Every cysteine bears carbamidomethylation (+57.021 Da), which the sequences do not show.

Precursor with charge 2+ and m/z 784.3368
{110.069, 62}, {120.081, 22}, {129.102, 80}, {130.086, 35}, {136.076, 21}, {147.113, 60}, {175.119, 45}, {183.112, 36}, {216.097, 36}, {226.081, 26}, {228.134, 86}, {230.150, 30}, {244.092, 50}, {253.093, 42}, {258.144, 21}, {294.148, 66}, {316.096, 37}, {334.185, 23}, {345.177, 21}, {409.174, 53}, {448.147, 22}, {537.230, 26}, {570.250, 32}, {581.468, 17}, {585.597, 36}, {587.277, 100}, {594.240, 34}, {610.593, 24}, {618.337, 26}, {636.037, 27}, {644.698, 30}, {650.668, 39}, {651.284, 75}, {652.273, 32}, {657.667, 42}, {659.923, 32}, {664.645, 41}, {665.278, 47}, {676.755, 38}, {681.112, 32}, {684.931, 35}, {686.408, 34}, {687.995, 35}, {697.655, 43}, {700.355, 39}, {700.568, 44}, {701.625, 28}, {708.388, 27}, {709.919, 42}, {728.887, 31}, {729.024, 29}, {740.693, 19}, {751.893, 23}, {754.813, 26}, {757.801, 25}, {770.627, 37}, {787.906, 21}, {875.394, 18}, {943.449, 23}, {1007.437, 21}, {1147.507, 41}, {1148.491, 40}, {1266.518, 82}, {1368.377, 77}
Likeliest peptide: INEGM(+15.99)DQINQDM(+15.99)K
Probability correct: 99%
Elemental formula: C61H102N18O26S2
Monoisotopic mass: 1566.6654 Da
Bond coverage: 6 of 12
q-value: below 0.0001
Measured neutral mass: 1566.659 Da
Order not shown by the fragments: I1-N2, E3-M5, D6-N9
Explained peaks:
- y1-H2O, 129.102
- y1-NH3, 130.086
- y1, 147.113
- b2, 228.134
- y2-CH4SO, 230.150
- y2, 294.148
- y3-CH4SO, 345.177
- y3, 409.174
- y4, 537.230
- y5-CH4SO, 587.277
- y7-NH3, 875.394
- y8-CH4SO, 943.449
- y8, 1007.437
- y10-CH4SO, 1147.507

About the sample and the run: Sample source (organism): Schistosoma mansoni. The study maps the proteins of the esophagus and gut of adult Schistosoma mansoni to find vaccine candidates targeted by protective immunity. Dissected esophageal fragments and male heads were compared by shotgun proteomics with the posterior third of the male body, used as a reference proteome for relative quantification. Sample details: material: male posterior third (back end); time: adult, 45 days after mouse infection; sex: male. The digestion used trypsin.